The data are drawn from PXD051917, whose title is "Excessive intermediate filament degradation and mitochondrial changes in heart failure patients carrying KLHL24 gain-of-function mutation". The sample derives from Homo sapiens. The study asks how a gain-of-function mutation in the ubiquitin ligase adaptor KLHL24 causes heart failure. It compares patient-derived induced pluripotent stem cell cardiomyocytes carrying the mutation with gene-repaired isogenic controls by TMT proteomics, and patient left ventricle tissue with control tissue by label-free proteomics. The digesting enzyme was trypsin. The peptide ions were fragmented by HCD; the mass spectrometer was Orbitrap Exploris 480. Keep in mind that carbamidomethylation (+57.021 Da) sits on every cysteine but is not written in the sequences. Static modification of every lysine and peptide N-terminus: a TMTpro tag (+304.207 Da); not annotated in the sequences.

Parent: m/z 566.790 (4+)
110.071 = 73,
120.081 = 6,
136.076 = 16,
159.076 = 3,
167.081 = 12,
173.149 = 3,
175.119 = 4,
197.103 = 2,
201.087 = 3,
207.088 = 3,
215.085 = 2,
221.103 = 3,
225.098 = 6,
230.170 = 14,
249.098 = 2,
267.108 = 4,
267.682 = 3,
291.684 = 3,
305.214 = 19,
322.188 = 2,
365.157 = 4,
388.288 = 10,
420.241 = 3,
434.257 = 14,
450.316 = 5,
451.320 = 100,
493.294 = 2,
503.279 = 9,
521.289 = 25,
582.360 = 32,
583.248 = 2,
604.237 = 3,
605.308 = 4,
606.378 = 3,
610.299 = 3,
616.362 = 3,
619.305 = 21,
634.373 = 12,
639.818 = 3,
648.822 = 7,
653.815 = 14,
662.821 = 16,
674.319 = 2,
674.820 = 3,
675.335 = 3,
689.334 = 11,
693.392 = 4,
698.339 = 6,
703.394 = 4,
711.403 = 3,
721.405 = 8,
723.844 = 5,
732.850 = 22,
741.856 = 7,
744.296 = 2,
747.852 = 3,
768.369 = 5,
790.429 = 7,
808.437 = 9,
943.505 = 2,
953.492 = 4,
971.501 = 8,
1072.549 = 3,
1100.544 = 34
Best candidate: ESLSSYEHSASAEMK
Probability correct: 99%
Modified residues: only the fixed ones | Theoretical neutral mass: 2263.1288 Da | Intensity explained: 83% | Backbone bonds with an ion: 14 of 14 | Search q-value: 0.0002 | Protein: Titin (TTN, Q8WZ42) | Protein positions: 33450-33464 | Taxon: Homo sapiens | Precursor neutral mass: 2263.131 Da
Interpreted peaks:
ion	m/z
y1	451.320
y2	582.360
y2^2	291.684
y3	711.403
b1	434.257
b2	521.289
b3	634.373
b4	721.405
b5	808.437
b6	971.501
b7	1100.544
b8^2	619.305
b9^2	662.821
b10^2	698.339
b11^2	741.856
y3-H2O	693.392
b2-H2O	503.279
b3-H2O	616.362
b4-H2O	703.394
b5-H2O	790.429
b6-H2O	953.492
b8-H2O^2	610.299
b9-H2O^2	653.815
b10-H2O^2	689.334
b11-H2O^2	732.850
b12-H2O^2	768.369
a2	493.294
a3	606.378
a6	943.505
a7	1072.549
internal-SA	159.076
internal-HS-CO	197.103
internal-AE	201.087
internal-HS-H2O	207.088
internal-HS	225.098
internal-EH-H2O	249.098
internal-EH	267.108
imm H	110.071
imm Y	136.076
whole tag	305.214